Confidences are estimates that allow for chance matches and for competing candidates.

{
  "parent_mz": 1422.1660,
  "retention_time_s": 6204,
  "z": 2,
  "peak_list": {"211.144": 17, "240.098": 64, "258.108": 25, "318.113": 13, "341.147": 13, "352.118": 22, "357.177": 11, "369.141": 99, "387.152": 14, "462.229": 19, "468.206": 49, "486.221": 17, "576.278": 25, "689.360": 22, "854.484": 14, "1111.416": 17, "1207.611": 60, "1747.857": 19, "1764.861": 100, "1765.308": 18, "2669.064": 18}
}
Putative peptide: EQEVYMGEIPLMTDNGTFVINGTER (90%)
Modified residues: none
Formula: C122H191N31O43S2
Calculated mass: 2842.3153 Da
Share of listed intensity explained: 82%
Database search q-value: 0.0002
Observed mass: 2842.317 Da
Residues whose order the peaks leave open: E1-Q2, Y5-I9, P10-D14, N15-V19, G22-R25
Ion assignments: 462.229 y4; 576.278 y5; 689.360 y6; 1207.611 y11; 1764.861 y16; 258.108 b2; 387.152 b3; 486.221 b4; 240.098 b2-H2O; 369.141 b3-H2O; 468.206 b4-H2O; 211.144 internal IP; 318.113 internal MGE; 357.177 internal QEV

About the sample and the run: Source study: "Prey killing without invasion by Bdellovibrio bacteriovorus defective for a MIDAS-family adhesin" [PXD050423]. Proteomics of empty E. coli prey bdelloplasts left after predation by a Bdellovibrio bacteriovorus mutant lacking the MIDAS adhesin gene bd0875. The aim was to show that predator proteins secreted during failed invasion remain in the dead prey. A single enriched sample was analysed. Recorded for this sample: organism: Escherichia coli prey with Bdellovibrio bacteriovorus predator; strain: B. bacteriovorus HD100 Δbd0875 on E. coli S17-1; material: empty bdelloplasts enriched by Percoll gradient; genotype: predator deletion of bd0875 (MIDAS adhesin). Digested with trypsin. MS/MS on Q Exactive, fragmentation by HCD.